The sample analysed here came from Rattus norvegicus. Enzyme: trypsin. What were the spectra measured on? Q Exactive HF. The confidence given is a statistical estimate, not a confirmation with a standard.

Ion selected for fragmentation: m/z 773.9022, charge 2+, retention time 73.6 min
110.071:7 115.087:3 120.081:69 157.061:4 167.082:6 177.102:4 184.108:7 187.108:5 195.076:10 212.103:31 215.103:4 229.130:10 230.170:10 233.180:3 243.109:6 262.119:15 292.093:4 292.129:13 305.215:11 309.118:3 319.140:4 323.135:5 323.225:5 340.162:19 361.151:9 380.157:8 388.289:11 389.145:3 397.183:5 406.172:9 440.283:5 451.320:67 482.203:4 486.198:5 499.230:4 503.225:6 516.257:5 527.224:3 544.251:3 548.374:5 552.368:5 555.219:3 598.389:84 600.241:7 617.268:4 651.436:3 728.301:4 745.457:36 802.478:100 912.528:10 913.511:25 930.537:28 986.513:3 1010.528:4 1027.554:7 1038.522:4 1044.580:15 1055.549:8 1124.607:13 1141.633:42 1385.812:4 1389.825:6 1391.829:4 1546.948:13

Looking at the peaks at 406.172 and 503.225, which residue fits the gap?
The peaks are 97.053 apart, matching proline (P) with residue mass 97.053.

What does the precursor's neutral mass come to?
1545.790 Da [(m/z − 1.00728) × 2].

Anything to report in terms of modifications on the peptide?
Yes, it has a TMTpro tag on K11.

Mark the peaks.
Imm-F (120.081) | int. NP-CO (184.108) | int. NP (212.103) | int. NQ (243.109) | int. FN (262.119) | b(3) (292.129) | intact tag (305.215) | int. GFN (319.140) | int. PNQ (340.162) | b(4)-NH3 (389.145) | int. PNQG (397.183) | b(4) (406.172) | y(1) (451.320) | b(5)-NH3 (486.198) | b(5) (503.225) | int. PNQGF (544.251) | y(2) (598.389) | b(6)-NH3 (600.241) | b(6) (617.268) | b(7)-NH3 (728.301) | y(3) (745.457) | y(4) (802.478) | y(5)-NH3 (913.511) | y(5) (930.537) | y(6)-NH3 (1027.554) | y(6) (1044.580) | y(7)-NH3 (1124.607) | y(7) (1141.633)

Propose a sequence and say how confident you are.
SGFNPNQGFFK[TMTpro] (0.99)

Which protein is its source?
Ubiquitin-protein ligase E3C (Ube3c, D3ZHB7), residues 783 to 793; number of other genes with the same peptide: 1.